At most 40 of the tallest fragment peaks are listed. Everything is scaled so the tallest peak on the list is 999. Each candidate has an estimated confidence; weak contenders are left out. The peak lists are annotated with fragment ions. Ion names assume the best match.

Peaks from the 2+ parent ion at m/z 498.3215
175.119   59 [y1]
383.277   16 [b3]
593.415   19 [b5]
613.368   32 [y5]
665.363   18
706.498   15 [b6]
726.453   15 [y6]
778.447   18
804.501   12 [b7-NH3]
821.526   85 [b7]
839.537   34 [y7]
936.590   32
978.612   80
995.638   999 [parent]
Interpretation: RLIPLLDR (prob. 99%)
Modified residues: none
Matched intensity: 90%
Bond coverage: 6 of 7
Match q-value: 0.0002
Observed mass: 994.628 Da

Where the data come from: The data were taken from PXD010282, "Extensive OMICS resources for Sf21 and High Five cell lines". Species in the dataset: Spodoptera frugiperda and Trichoplusia ni. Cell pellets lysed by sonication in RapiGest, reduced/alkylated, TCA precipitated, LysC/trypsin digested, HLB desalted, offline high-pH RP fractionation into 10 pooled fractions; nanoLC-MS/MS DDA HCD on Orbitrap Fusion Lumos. Enzymatic digestion was performed using trypsin. Fragments with a clear isotope pattern were recalculated as singly charged ions.